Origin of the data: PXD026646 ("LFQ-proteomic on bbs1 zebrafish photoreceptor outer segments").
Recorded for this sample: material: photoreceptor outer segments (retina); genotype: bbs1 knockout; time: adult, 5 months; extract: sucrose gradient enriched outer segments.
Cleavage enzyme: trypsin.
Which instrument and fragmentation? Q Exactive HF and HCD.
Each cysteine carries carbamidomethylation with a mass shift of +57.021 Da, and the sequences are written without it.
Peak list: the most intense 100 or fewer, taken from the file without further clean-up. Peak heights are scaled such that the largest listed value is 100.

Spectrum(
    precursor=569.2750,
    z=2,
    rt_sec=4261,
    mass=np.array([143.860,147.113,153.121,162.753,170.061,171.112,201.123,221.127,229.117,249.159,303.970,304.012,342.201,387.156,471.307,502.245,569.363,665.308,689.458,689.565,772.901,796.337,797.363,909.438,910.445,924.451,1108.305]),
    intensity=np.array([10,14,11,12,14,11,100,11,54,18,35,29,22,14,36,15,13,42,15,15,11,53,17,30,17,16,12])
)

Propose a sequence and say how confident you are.
DLLMYMHSK
Probability: 0.99

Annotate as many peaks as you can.
147.113	y1
201.123	a2
229.117	b2
342.201	b3
502.245	y4
665.308	y5
796.337	y6
909.438	y7
910.445	y7 13C

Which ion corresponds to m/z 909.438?
The ion observed at m/z 909.438 is y7. It represents the last 7 residues (LMYMHSK), charge 1+.

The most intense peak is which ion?
It is a2 at m/z 201.123: the first 2 residues (DL), charge 1+, minus CO.

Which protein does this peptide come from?
Glyceraldehyde-3-phosphate dehydrogenase 2 (gapdh-2, Q5MJ86), residues 326 to 334.

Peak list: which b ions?
b2 and b3.